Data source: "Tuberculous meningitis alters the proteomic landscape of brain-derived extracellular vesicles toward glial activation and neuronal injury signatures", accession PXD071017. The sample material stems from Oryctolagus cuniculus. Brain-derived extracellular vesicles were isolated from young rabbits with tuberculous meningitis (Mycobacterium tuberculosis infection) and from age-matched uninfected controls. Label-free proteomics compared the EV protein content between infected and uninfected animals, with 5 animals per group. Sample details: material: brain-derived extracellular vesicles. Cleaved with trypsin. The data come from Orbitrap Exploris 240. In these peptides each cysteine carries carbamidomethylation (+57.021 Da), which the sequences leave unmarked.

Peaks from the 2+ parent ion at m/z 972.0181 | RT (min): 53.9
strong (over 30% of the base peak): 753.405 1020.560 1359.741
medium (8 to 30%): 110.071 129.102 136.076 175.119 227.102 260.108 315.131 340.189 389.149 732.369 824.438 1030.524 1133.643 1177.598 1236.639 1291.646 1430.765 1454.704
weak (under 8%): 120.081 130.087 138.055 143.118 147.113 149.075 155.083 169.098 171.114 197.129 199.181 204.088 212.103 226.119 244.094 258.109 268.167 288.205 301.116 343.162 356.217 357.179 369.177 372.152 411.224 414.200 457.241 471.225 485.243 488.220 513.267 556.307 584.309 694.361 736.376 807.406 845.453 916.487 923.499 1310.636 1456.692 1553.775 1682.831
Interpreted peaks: {"y1 +R": 175.12, "y9": 753.41, "y10 +A": 824.44, "y12 +PV": 1020.56, "y13 +L": 1133.64, "y15 +PE": 1359.74, "y16 +A": 1430.77, "b2 +GI": 171.11, "b6": 513.27, "b7 +A": 584.31, "y9-NH3": 736.38, "y10-NH3": 807.41, "a2": 143.12, "a7": 556.31, "int. PG": 155.08, "int. AP": 169.10, "int. PV": 197.13, "int. PGG": 212.10, "int. APG": 226.12, "int. PE": 227.10, "int. N[+0.9840]GA": 244.09, "int. PVA": 268.17, "int. N[+0.9840]GAA": 315.13, "int. PEL": 340.19, "int. VN[+0.9840]GA": 343.16, "int. AAPE": 369.18, "int. APEL": 411.22}
Potential peptides:
* GIVN[+0.9840]GAAPELPVAPGGPAAGAR | 0.85
PTMs: deamidation on N4; Elemental formula: C85H139N25O27; Theoretical neutral mass: 1942.0272 Da; Bond coverage: 8 of 21; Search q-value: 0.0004; Protein match: Vacuolar proton pump subunit B (ATP6V1B2, G1SEJ4); Protein positions: 8-29; Observed mass: 1942.022 Da